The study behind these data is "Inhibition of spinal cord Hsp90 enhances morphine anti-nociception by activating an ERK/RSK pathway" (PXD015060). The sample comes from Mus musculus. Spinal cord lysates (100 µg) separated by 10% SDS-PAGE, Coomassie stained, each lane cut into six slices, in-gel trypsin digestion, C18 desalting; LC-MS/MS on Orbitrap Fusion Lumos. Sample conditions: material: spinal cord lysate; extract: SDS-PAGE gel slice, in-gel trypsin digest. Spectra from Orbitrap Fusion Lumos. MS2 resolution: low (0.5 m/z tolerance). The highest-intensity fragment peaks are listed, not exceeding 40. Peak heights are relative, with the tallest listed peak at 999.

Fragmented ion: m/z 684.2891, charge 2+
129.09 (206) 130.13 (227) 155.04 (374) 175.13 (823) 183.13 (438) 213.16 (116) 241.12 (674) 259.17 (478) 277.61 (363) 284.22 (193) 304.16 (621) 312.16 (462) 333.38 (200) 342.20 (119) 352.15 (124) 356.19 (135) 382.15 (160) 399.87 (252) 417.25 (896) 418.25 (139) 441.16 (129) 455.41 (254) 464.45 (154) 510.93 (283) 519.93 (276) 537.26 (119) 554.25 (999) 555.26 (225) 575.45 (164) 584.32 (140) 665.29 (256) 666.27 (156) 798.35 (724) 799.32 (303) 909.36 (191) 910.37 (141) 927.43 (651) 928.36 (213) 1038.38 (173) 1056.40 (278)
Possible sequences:
1. (-nh3)-QAEEEDEHLER: 99%
Precursor mass error: -0.0 ppm
Bond coverage: 9 of 10
Peak assignments: 155.04 = a2; 175.13 = y1; 183.13 = b2; 284.22 = a3; 304.16 = y2; 312.16 = b3; 333.38 = y5-H2O++; 342.20 = y5++; 399.87 = y6++; 417.25 = y3; 418.25 = y3 isotope; 441.16 = b4; 455.41 = y7-H2O++; 464.45 = y7++; 519.93 = y8-H2O++; 537.26 = y4-NH3; 554.25 = y4; 555.26 = y4 isotope; 584.32 = y9-H2O++; 665.29 = y5-H2O; 798.35 = y6; 799.32 = y6 isotope; 909.36 = y7-H2O; 927.43 = y7; 928.36 = y7 isotope; 1038.38 = y8-H2O; 1056.40 = y8